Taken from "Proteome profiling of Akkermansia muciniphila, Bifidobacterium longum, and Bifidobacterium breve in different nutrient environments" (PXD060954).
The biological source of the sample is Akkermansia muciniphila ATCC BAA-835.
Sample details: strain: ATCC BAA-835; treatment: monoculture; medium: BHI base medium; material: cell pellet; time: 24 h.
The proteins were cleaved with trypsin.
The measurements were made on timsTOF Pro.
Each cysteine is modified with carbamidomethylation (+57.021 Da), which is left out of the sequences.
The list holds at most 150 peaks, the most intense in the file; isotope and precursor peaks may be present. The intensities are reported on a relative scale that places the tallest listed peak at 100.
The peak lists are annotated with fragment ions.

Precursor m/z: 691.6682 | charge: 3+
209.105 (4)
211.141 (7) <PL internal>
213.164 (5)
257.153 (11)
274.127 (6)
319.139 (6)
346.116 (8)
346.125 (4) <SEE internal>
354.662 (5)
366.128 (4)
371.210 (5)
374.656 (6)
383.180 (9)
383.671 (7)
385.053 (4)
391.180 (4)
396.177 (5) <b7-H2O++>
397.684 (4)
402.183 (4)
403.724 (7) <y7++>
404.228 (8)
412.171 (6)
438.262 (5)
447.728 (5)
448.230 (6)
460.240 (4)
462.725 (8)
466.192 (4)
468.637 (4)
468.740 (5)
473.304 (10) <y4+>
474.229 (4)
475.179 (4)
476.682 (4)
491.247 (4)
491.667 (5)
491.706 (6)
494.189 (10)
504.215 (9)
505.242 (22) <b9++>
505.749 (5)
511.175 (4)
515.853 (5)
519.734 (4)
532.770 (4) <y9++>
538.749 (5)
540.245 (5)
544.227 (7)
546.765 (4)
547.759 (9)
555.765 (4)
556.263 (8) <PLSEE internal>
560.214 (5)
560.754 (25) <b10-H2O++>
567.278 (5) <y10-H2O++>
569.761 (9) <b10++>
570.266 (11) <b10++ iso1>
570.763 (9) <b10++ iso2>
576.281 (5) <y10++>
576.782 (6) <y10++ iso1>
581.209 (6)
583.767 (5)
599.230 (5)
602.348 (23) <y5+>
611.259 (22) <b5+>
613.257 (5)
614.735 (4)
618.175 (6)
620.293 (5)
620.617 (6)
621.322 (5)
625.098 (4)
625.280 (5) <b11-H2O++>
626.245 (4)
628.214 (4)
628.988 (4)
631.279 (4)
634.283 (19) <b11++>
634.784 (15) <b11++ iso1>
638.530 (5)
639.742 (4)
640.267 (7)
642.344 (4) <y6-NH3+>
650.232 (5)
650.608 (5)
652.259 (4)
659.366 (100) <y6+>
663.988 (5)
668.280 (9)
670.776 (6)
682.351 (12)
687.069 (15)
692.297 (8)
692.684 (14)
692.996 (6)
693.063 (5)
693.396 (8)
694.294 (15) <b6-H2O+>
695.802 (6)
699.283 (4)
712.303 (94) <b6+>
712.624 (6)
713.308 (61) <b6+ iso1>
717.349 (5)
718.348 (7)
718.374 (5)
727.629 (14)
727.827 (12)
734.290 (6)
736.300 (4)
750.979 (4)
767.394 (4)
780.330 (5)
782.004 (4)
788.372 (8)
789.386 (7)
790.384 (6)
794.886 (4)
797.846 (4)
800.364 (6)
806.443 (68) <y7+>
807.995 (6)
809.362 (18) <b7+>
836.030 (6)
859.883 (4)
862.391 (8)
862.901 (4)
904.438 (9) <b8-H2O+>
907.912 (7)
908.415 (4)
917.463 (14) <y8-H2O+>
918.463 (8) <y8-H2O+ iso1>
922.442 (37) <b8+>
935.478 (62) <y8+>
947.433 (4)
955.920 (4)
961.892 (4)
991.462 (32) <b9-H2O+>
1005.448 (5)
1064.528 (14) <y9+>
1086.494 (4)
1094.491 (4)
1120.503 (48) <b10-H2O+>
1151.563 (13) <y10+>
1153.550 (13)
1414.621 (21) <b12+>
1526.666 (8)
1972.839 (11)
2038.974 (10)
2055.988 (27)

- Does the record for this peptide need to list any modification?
  None.

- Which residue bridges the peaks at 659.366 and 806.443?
  Gap 147.077: phenylalanine (F), residue mass 147.068.

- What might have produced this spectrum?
  LAHCETPLSEEFGENVLK
Posterior probability: 0.99

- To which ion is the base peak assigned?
  Identity of m/z 659.366: y6+ - the last 6 residues (GENVLK), charge 1+.

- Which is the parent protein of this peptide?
  Terpene cyclase/mutase family protein (Amuc_1123, B2UR64), residues 204 to 221.

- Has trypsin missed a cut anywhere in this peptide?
  None were missed.